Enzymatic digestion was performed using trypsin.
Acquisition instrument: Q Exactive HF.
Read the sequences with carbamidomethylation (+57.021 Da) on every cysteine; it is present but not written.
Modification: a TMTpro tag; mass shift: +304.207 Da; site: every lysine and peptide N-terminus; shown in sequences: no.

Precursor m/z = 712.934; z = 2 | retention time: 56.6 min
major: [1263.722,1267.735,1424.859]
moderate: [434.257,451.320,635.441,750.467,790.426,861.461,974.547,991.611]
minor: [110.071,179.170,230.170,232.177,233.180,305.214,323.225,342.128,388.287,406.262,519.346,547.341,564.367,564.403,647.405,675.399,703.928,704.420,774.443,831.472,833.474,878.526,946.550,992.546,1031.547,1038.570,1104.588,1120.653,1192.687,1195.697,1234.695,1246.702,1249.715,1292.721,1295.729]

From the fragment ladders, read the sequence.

Precursor at m/z 712.934 and 2+, hence neutral mass 1423.853 Da.

Series: y; read from: C-terminus; start: water plus a proton (19.018):
y1 451.320: +432.302 = K(+304.21)
y2 564.403: +113.083 = L/I
y3 635.441: +71.038 = A
y4 750.467: +115.026 = D
y5 878.526: +128.059 = Q
y6 991.611: +113.085 = L/I
Last y ion to MH+: 433.25 = E with the terminal +304.21

The b-ion series, read from the N-terminus, with a start of 1.007 (one proton):
b1 434.257: +433.250 = E with the terminal +304.21
b2 547.341: +113.084 = L/I
b3 675.399: +128.058 = Q
b4 790.426: +115.027 = D
b5 861.461: +71.035 = A
b6 974.547: +113.086 = L/I
Step from the last b ion to MH+ less water: 432.30 = K(+304.21)

matched_peptide = ELQDALK; calculated_mass = 1423.853 Da. Note that the steps do not separate L from I.

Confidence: 99%
Marked peaks: 1424.859 [p]; 790.426 [b4]; 451.320 [y1]; 434.257 [b1]; 635.441 [y3]; 861.461 [b5]; 974.547 [b6]; 991.611 [y6]; 750.467 [y4]; 564.403 [y2]; 547.341 [b2]; 675.399 [b3]; 305.214 [whole tag]; 878.526 [y5]; 406.262 [a1]; 703.928 [p-H2O++]; 946.550 [a6]; 519.346 [a2]; 647.405 [a3]; 704.420 [p-NH3++]